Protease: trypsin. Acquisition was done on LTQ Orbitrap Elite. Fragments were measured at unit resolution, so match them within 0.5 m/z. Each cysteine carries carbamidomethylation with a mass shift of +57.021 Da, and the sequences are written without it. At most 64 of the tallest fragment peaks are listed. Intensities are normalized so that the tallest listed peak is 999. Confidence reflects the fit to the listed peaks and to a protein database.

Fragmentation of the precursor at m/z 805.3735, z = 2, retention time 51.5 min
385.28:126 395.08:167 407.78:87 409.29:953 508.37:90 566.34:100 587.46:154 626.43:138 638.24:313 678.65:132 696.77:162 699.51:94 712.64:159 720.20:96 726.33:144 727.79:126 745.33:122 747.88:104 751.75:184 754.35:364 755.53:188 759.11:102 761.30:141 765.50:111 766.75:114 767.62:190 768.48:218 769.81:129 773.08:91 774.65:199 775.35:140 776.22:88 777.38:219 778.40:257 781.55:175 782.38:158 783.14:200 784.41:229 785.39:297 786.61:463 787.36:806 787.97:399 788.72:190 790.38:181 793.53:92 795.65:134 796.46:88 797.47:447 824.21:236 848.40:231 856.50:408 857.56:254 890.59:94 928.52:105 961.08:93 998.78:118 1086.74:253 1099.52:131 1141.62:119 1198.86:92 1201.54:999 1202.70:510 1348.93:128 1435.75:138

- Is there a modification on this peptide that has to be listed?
  Yes. Reportable: cyclisation to pyroglutamate on the N-terminus.

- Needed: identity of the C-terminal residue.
  R = arginine.

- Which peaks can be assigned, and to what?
  409.29: y3 +FSR; 638.24: y5 +ND; 785.39: y6 +F; 856.50: y7 +A; 1099.52: y9 +NE; 754.35: b7; 1201.54: b11; 1435.75: b13 +FS; 755.53: b7 isotope; 857.56: y7 isotope; 1202.70: b11 isotope

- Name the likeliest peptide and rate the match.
  (pyro)-QSGRVNEAFNDFSR
Match probability: 99%

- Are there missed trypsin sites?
  1, after R4.

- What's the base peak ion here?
  The ion at m/z 1201.54 is b11, corresponding to the first 11 residues (QSGRVNEAFND), charge 1+.

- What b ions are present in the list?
  b7, b11 and b13.